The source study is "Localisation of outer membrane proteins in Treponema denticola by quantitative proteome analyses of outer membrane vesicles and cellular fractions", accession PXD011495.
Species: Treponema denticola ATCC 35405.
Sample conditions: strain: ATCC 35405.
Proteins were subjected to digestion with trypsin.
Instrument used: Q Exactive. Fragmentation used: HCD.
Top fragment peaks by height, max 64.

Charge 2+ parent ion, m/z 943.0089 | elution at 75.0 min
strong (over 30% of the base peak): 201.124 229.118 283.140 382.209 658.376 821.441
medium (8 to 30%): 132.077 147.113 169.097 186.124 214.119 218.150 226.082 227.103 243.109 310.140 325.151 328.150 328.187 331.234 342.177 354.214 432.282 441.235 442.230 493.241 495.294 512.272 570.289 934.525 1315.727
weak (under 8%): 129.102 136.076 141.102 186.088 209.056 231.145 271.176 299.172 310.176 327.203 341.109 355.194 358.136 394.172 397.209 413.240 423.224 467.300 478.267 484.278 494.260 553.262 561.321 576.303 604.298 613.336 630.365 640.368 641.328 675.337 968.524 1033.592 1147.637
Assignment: DLVNQPANVIYPETLAK 0.99
Mods: none
Chemical formula: C85H137N21O27
Theoretical neutral mass: 1883.9993 Da
Precursor mass error: +2.1 ppm
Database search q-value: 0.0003
Taxon: Treponema denticola
Order not shown by the fragments: D1-L2, P6-A7
Peak annotations:
147.11  y1
218.15  y2
331.23  y3
432.28  y4
561.32  y5
658.38  y6
821.44  y7
934.53  y8
1033.59  y9
1147.64  y10
1315.73  y12
229.12  b2
328.19  b3
442.23  b4
570.29  b5
129.10  y1-H2O
640.37  y6-H2O
310.18  b3-H2O
553.26  b5-NH3
201.12  a2
141.10  int PA-CO
169.10  int PA
186.09  int AN
186.12  int VN-CO
214.12  int VN
227.10  int PE
243.11  int NQ
283.14  int PAN
310.14  int PET-H2O
327.20  int LVN
328.15  int PET
342.18  int VNQ
382.21  int PANV
441.24  int PETL
495.29  int PANVI
512.27  int PETLA
136.08  imm Y